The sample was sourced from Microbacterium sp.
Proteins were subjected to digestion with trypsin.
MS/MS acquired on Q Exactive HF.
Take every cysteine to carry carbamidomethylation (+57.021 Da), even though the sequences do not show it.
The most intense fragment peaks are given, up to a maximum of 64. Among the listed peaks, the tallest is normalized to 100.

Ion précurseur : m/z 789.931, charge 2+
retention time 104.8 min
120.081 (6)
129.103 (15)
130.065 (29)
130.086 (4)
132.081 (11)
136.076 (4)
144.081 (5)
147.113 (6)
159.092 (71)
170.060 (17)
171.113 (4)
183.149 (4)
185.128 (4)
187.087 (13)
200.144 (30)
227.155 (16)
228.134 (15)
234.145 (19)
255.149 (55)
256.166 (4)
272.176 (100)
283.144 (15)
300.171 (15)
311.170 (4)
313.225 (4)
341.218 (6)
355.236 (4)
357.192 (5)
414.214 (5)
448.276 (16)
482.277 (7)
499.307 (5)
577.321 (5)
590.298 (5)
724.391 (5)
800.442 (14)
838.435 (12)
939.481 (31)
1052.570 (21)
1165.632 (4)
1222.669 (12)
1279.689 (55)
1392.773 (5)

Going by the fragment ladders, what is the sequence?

Taking the precursor at m/z 789.931 with its charge of 2+, we get a neutral mass of 1577.847 Da.

y ions read from the C-terminal end; the starting point is water plus a proton (19.018):
y1 147.113: +128.095 = K
y2 234.145: +87.032 = S
y4 448.276: +214.131 = perhaps L/I + T (order unknown)
y5 577.321: +129.045 = a gap consistent with E
y6 724.391: +147.070 = F
y7 838.435: +114.044 = N
y8 939.481: +101.046 = T
y9 1052.570: +113.089 = L/I
y11 1222.669: +170.099 = perhaps A + V, or G + L/I (order unknown)
y12 1279.689: +57.020 = G
y13 1392.773: +113.084 = L/I
Gap from the last y ion to MH+: 186.08 = W

b series, N-terminal end first, starting from the mass of a proton (1.007):
b2 300.171: +299.164 = perhaps L/I + W (order unknown)
b3 357.192: +57.021 = G
b4 414.214: +57.022 = G

Joining the ladders at b 414.214 and y 1052.570: 113.08 = L/I

Together the steps give WLGGLLTNF(129.045 Da)(214.131 Da)SK, with each open stretch written as its mass. L stands for leucine or isoleucine, which have the same mass.

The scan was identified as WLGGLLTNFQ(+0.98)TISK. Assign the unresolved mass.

129.045 Da is Q(+0.98), whose residues add up to 129.043.
214.131 Da is TI, whose residues add up to 214.132.
Calculated mass 1577.845 Da; observed 1577.847 Da.

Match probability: 99%
Fragment annotation: 147.113 y1 | 234.145 y2 | 448.276 y4 | 577.321 y5 | 724.391 y6 | 838.435 y7 | 939.481 y8 | 1052.570 y9 | 1222.669 y11 | 1279.689 y12 | 1392.773 y13 | 300.171 b2 | 357.192 b3 | 414.214 b4 | 129.103 y1-H2O | 130.086 y1-NH3 | 272.176 a2 | 171.113 LG internal | 228.134 LGG internal | 341.218 LGGL internal | 120.081 imm(F) | 159.092 imm(W)